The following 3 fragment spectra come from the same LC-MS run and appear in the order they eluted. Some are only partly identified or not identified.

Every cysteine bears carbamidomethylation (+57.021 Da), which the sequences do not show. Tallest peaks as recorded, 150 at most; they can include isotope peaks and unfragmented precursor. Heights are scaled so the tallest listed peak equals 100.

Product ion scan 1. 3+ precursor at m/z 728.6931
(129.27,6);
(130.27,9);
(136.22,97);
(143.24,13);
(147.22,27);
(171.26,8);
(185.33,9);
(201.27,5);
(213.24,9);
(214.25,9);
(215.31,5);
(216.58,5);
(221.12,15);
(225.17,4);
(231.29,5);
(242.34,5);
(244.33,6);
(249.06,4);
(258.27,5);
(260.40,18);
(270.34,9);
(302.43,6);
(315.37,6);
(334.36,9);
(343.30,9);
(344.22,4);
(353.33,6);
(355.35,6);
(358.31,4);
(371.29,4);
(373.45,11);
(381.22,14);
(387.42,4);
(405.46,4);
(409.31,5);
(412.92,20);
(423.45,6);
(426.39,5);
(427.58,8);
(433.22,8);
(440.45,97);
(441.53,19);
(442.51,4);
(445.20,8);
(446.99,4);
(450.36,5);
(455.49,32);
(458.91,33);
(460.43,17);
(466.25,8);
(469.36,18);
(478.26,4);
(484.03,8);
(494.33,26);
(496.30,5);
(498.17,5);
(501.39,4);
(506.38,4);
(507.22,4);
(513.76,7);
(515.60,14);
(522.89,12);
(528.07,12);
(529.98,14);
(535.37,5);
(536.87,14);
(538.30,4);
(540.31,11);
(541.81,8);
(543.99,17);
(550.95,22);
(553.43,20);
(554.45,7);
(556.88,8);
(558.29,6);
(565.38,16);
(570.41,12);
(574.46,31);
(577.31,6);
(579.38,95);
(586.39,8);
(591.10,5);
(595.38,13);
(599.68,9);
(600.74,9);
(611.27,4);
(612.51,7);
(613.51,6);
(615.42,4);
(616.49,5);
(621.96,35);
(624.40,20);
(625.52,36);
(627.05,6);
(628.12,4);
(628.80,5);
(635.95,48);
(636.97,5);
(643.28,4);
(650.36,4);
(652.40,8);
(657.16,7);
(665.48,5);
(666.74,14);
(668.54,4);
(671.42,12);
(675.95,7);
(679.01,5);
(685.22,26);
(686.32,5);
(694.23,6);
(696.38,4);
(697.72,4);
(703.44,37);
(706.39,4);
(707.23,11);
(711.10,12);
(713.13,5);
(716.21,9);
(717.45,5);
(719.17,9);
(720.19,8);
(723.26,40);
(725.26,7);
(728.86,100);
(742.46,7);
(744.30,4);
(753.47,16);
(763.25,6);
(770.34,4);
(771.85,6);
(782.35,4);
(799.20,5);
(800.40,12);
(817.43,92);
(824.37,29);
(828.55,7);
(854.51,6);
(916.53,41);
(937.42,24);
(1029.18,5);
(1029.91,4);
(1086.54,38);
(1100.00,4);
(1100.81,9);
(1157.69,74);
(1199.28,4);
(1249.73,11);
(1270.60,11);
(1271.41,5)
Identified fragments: 214.25 a2+, 242.34 b2+, 343.30 y3+, 440.45 y4+, 441.53 y4+ iso1, 553.43 y5+, 554.45 y5+ iso1, 599.68 b11++, 624.40 y6+, 635.95 y12++, 716.21 b13++, 753.47 y7+, 854.51 y8+, 1270.60 y12+, 1271.41 y12+ iso1
Likeliest peptide: QLQEETSPDGIMTEALPPAR picked at isotope +1 [very weak, 35%]; else Q(+0.98)LQEETSPDGIMTEALPPAR [very weak, 25%]; else QLQ(+0.98)EETSPDGIMTEALPPAR [very weak, 10%]

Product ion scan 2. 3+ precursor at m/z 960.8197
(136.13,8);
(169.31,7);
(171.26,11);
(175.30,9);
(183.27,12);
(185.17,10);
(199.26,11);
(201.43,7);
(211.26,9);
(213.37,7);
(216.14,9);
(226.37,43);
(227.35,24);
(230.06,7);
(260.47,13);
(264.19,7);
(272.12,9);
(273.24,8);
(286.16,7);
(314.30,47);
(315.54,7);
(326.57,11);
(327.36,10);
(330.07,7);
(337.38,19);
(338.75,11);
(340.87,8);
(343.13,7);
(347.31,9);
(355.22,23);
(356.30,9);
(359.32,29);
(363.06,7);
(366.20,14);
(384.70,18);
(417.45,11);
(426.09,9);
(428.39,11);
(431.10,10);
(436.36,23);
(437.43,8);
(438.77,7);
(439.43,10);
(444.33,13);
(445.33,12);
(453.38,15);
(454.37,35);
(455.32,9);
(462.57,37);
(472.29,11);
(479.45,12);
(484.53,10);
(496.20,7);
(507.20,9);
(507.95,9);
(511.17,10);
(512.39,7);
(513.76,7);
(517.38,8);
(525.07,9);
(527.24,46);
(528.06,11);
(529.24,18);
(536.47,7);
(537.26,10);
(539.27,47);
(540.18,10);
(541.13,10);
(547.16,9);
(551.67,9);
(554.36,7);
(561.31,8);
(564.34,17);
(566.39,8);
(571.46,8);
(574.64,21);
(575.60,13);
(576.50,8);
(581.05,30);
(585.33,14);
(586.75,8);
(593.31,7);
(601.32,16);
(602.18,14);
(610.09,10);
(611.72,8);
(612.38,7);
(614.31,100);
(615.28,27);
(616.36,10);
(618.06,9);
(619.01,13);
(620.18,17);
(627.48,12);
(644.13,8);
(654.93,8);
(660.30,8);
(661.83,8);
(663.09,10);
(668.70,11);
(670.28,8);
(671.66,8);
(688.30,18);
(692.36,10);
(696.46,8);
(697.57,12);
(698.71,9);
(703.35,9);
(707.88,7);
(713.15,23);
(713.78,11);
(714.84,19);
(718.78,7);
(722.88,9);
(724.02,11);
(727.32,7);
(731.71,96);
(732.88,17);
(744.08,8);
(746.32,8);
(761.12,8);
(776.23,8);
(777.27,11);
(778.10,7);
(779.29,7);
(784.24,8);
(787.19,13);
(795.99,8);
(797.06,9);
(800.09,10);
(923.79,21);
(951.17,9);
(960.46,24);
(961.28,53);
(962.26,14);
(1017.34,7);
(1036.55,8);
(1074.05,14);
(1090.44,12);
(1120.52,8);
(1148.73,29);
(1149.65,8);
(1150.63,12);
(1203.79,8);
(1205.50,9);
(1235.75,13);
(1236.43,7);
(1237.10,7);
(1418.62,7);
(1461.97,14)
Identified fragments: 171.26 b2+, 175.30 y1+, 264.19 y5++, 272.12 b3+, 355.22 b4-H2O+, 359.32 y3+, 454.37 b5-H2O+ or b10++, 462.57 y9++, 472.29 b5+, 527.24 y5+, 528.06 y5+ iso1, 601.32 b6-H2O+, 614.31 y6+, 615.28 y6+ iso1, 688.30 b7-H2O+, 696.46 y7-NH3+, 731.71 y14++, 1036.55 b11+, 1148.73 y11+, 1149.65 y11+ iso1, 1235.75 y12+, 1461.97 y14+
Likeliest peptide: GLTTVFSGSGQ(+0.98)PASQPESPQPLVSPAPSR [weak, 50%]; else GLTTVFSGSGQPASQPESPQPLVSPAPSR picked at isotope +1 [very weak, 35%]; else GLTTVFSGSGQPASQ(+0.98)PESPQPLVSPAPSR [very weak, 10%]

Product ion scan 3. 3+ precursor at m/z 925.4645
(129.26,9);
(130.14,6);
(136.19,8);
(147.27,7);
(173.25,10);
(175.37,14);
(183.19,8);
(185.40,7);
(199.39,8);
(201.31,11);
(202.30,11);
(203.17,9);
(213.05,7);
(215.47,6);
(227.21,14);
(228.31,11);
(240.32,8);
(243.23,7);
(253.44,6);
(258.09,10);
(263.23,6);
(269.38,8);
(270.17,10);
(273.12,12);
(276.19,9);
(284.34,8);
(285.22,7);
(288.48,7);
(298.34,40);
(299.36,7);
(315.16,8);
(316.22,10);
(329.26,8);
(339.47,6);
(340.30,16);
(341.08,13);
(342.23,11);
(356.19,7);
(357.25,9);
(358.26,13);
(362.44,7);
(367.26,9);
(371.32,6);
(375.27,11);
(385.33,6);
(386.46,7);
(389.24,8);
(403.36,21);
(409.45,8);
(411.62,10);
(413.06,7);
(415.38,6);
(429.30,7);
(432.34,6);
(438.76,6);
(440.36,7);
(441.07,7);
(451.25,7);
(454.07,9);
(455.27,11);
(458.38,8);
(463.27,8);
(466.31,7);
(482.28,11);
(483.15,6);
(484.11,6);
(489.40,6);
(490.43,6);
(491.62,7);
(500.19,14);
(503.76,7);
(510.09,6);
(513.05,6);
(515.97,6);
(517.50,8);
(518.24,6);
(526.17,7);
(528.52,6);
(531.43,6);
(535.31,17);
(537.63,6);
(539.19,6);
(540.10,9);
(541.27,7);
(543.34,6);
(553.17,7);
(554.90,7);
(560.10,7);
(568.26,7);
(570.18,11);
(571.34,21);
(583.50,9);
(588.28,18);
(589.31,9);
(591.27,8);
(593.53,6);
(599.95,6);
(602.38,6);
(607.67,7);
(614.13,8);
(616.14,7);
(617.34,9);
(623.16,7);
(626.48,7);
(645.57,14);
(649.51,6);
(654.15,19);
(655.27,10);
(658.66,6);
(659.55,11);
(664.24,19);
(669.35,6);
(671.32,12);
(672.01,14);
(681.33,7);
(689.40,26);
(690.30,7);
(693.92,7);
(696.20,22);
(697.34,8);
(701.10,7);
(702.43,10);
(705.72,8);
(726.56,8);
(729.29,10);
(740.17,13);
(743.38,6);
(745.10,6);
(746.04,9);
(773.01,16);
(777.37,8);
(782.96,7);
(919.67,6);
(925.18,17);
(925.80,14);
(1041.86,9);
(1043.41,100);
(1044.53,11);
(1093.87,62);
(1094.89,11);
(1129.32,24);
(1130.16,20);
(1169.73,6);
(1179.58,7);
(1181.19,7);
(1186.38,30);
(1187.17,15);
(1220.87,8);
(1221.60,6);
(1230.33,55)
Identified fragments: 276.19 y2+, 316.22 b3+, 357.25 y3-H2O+, 358.26 y3-NH3+, 375.27 y3+, 403.36 b4+, 518.24 y4-NH3+, 535.31 y4+, 588.28 b6+, 589.31 b6+ iso1, 664.24 y5+, 671.32 b7-H2O+, 689.40 b7+, 690.30 b7+ iso1, 773.01 y14++, 777.37 y6+, 1043.41 y19++, 1093.87 y20++, 1129.32 y21++, 1186.38 y22++
Likeliest peptide: DSLSNATPCAVLRPSGAVVTLECVEK picked at isotope +1 [very weak, 35%]

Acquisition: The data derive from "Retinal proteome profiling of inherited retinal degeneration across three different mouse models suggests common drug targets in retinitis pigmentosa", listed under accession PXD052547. Sample source (organism): Mus musculus. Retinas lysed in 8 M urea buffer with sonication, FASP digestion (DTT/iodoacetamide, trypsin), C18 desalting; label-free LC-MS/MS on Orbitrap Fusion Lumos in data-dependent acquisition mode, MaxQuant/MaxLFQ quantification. Sample conditions: material: retina; genotype: RhoP23H/WT heterozygous; health: retinitis pigmentosa model (autosomal dominant). Digestion: trypsin. Fragment spectra were generated by HCD and measured on Orbitrap Fusion Lumos. Fragments were measured at unit resolution, so match them within 0.5 m/z.